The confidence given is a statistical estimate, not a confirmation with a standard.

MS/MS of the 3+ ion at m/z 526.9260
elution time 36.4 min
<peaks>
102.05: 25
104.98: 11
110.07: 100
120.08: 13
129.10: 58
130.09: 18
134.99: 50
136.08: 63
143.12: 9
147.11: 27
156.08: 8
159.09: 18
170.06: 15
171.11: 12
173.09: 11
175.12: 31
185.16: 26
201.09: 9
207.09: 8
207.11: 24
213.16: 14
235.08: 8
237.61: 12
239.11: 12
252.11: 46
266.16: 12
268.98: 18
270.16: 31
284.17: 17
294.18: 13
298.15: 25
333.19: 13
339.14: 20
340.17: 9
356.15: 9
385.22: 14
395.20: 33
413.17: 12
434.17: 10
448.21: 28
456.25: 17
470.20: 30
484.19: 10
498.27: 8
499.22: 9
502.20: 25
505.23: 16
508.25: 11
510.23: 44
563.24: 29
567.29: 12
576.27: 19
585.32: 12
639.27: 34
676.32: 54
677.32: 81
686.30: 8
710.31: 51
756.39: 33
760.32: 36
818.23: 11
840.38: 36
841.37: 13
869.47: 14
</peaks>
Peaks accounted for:
136.08: immonium Y
710.31: y6
510.23: y4
639.27: y5
756.39: b7
395.20: y3
175.12: y1
102.05: immonium E
505.23: y9++
869.47: b8
Sequence: KIAEQEGIAEN[Deamidated]GYR
Certainty: 99%
Lower-ranked matches: none in contention
Modifications: deamidation on N11 | Molecular formula: C67H107N19O25 | Monoisotopic mass: 1577.7686 Da | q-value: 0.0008 | From protein: Hit family protein (VC_1897, Q9KQV1) | Protein's organism: Vibrio cholerae | Observed mass: 1577.756 Da | Order not shown by the fragments: K1-Q5, E6-G7, G12-Y13

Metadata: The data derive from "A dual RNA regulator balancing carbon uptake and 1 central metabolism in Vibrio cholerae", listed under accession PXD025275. The sample was prepared from Vibrio cholerae O1 biovar El Tor str. N16961. Sample conditions: material: cell lysate immunoprecipitate; genotype: wild type with SPA-tagged vcdP over-expression plasmid; treatment: anti-FLAG pull-down; medium: LB; time: mid-log phase. The protease used was trypsin. Measured on Q Exactive Plus (HCD).